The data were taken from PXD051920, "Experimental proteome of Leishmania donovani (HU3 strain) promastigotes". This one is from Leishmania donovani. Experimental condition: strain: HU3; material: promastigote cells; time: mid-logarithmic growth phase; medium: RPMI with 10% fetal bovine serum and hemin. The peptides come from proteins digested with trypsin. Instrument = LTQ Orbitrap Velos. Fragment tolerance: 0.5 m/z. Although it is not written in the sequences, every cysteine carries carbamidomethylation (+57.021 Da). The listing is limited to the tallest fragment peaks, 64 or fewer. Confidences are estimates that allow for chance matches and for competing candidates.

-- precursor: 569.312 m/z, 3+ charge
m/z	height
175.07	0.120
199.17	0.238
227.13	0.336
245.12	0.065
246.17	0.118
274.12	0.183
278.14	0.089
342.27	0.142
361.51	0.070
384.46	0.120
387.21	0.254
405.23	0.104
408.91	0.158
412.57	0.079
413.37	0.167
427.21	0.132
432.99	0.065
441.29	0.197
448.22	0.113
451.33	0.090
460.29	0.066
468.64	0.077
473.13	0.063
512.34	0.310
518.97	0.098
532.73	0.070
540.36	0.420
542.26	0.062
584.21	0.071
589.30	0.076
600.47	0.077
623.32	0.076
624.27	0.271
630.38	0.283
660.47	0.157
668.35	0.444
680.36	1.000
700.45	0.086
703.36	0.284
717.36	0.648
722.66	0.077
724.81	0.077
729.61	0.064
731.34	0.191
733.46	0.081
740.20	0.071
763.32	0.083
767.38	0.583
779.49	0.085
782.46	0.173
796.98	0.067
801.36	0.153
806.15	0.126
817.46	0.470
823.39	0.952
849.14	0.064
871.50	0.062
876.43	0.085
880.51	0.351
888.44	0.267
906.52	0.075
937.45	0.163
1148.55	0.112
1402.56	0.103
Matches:
1. LLDVVYNATSNELVR | 99%
PTMs: none
Molecular formula: C75H124N20O25
Calculated monoisotopic mass: 1704.9046 Da
Bond coverage: 13 of 14
Precursor neutral mass: 1704.914 Da
Order not fixed by the main ion series: N11-E12
Peak labels: [(175.07, "y1+"), (199.17, "a2+"), (227.13, "b2+"), (274.12, "y2+"), (342.27, "b3+"), (387.21, "y3+"), (441.29, "b4+"), (512.34, "a5+"), (540.36, "b5+"), (624.27, "y11-H2O++"), (630.38, "y5+"), (660.47, "b12++"), (703.36, "b6+"), (717.36, "y6+"), (731.34, "y13-H2O++"), (740.20, "y13++"), (796.98, "y14++"), (801.36, "y7-NH3+"), (817.46, "b7+"), (888.44, "b8+"), (1148.55, "y10-H2O+")]